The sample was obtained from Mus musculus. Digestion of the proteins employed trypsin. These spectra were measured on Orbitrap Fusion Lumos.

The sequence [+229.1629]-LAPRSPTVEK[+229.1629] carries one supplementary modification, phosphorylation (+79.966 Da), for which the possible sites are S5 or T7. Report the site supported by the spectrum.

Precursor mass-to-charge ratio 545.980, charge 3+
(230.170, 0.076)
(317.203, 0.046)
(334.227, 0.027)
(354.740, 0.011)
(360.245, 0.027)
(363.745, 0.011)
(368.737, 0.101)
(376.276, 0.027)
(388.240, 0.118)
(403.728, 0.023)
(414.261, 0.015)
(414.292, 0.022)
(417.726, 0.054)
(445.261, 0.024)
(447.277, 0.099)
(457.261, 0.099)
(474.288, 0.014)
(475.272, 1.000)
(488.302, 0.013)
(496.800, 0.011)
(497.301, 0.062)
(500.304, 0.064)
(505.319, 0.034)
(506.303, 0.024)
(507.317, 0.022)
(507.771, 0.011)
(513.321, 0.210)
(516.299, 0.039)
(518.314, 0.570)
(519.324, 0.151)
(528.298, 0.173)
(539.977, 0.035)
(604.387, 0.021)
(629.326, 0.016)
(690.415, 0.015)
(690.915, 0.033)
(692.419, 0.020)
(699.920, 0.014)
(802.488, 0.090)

S5, not T7, is consistent with b(5)(2+) at 417.726 and y(5) at 802.488. Assigned site S5: [+229.1629]-LAPRS[+79.9663]PTVEK[+229.1629].

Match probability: 0.99
Fragment matches:
parent-H3PO4(3+)	513.321
b(5)-H3PO4(2+)	368.737
y(5)	802.488
tag ion	230.170
b(5)(2+)	417.726
parent-H2O(3+)	539.977
y(2)	505.319
y(1)	376.276
b(4)(2+)	334.227
b(2)	414.292
y(3)	604.387
b(7)-H2O(2+)	507.771